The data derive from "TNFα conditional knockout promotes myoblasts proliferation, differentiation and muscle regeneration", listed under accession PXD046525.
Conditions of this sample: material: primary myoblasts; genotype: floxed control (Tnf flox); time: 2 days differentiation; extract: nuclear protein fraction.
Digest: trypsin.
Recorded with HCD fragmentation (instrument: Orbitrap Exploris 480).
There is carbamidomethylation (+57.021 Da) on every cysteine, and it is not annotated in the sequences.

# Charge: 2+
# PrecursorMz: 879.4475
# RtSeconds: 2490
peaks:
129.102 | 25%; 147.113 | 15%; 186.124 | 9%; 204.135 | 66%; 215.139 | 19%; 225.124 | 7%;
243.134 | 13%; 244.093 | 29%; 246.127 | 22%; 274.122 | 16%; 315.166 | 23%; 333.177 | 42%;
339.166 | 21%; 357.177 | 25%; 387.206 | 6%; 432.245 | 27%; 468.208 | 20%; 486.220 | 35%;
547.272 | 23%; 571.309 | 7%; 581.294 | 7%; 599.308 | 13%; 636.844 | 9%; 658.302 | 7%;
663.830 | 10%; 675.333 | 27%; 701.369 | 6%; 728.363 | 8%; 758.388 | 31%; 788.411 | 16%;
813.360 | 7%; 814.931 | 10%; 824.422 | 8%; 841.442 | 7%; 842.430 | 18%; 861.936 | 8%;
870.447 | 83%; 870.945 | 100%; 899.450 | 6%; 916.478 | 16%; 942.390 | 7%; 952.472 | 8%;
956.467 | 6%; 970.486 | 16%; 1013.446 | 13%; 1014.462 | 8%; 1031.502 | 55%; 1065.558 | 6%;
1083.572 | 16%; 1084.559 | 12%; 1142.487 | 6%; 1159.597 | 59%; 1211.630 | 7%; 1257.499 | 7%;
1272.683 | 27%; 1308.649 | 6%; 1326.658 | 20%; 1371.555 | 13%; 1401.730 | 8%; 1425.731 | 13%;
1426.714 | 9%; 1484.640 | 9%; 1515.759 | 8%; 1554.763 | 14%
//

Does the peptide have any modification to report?
No, nothing to report.

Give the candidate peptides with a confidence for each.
{"ELNELKDQIQDVEGK": "almost certain, 99%"}

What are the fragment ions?
870.945 p-NH3 2+; 870.447 p-H2O 2+; 204.135 y2; 1159.597 y10; 1031.502 y9; 333.177 y3; 486.220 b4; 758.388 y13 2+; 244.093 int. NE; 1272.683 y11; 675.333 y6; 432.245 y4; 129.102 y1-H2O; 357.177 b3; 547.272 y5; 315.166 y3-H2O; 339.166 b3-H2O; 468.208 b4-H2O; 1326.658 b11; 215.139 a2; 842.430 b7; 1083.572 b9; 916.478 y8; 788.411 y7; 970.486 b8; 147.113 y1; 1554.763 b13; 599.308 b5; 243.134 b2; 1425.731 b12; 814.931 y14 2+; 663.830 b11 2+; 186.124 y2-H2O; 636.844 y11 2+; 1401.730 y12; 824.422 b7-H2O; 952.472 b8-H2O; 1515.759 y13; 658.302 y6-NH3; 1211.630 b10; 571.309 a5; 225.124 b2-H2O; 581.294 b5-H2O; 899.450 y8-NH3; 701.369 y12 2+; 1065.558 b9-H2O; 1308.649 b11-H2O

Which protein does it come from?
Isoform 2 of Leucine-rich repeat flightless-interacting protein 1 (Lrrfip1, Q3UZ39-2), residues 254 to 268 (shared; other genes: 3).

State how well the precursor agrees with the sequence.
That is an error of -2.2 ppm, since the calculated m/z is 879.4494.

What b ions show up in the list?
b2, b3, b4, b5, b7, b8, b9, b10, b11, b12 and b13.

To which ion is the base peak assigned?
m/z 870.945 is due to p-NH3 2+, that is, the whole peptide after loss of ammonia.